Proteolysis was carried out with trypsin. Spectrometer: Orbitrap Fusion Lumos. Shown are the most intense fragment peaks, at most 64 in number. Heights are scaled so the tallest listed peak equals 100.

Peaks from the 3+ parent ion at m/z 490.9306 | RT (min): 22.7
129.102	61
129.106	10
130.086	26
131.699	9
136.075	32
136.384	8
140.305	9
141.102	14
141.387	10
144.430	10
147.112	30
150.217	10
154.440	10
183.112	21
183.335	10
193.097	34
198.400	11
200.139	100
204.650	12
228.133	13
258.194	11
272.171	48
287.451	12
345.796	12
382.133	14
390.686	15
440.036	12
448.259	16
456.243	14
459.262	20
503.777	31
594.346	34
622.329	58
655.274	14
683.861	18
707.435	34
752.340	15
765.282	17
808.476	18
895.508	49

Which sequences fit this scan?
NIGYQSTLGKHPR
Confidence: firm
Runners-up: nothing close

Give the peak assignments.
y2+ 272.17, y5+ 594.35, y6+ 707.44, y7+ 808.48, y8+ 895.51, y8++ 448.26, y11++ 622.33, b2+ 228.13, y9-NH3++ 503.78, a2+ 200.14, imm. Y 136.08

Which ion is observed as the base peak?
At m/z 200.139 the ion is a2+, which denotes the first 2 residues (NI), charge 1+, minus CO.

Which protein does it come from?
6-phosphogluconolactonase (Fjoh_4700, A5FAR3), residues 309 to 321.

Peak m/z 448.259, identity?
At m/z 448.259 the ion is y8++, which denotes the last 8 residues (STLGKHPR), charge 2+.